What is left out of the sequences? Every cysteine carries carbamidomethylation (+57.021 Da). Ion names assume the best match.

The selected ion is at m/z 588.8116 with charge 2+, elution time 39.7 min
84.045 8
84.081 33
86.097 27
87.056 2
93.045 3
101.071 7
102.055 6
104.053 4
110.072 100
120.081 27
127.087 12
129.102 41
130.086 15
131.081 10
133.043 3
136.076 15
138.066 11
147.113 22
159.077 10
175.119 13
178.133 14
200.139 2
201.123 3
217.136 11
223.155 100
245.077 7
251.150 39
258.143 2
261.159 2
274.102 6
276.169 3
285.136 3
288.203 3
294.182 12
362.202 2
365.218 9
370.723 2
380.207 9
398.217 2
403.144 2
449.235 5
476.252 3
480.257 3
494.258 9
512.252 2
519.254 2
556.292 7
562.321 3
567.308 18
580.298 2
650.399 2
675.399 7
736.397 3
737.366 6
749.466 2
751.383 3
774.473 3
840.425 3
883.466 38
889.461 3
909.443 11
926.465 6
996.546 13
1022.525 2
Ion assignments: y1 +K at 147.113 | y3 +SQ at 362.202 | y4 +S at 449.235 | y5 +L at 562.321 | y6 +L at 675.399 | y7 +V at 774.473 | b2 +SA at 159.077 | b3 +D at 274.102 | b4 +E at 403.144 | y1-H2O at 129.102 | y1-NH3 at 130.086 | y2-NH3 at 258.143 | a2 at 131.081 | precursor-NH3 2+ at 580.298 | Imm-E-H2O at 84.045 | Imm-K-NH3 at 84.081 | Imm-L/I at 86.097 | Imm-Q at 101.071 | Imm-E at 102.055
Rank 1: SADEVLLSSQK (0.99)
Chemical formula: C49H85N13O20; Theoretical neutral mass: 1175.6034 Da; Intensity explained: 28%; Cleavages seen: 8 of 10; From protein: Sorting nexin/Vps5-like C-terminal domain-containing protein (DPMN_098889, A0A9D4R6S2); Location: 22-32; Neutral mass: 1175.609 Da

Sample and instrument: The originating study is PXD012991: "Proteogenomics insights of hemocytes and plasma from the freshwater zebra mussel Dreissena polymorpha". The sample under study is from Dreissena polymorpha. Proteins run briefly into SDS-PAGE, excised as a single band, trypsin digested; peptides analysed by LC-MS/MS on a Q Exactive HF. The proteins were cleaved with trypsin.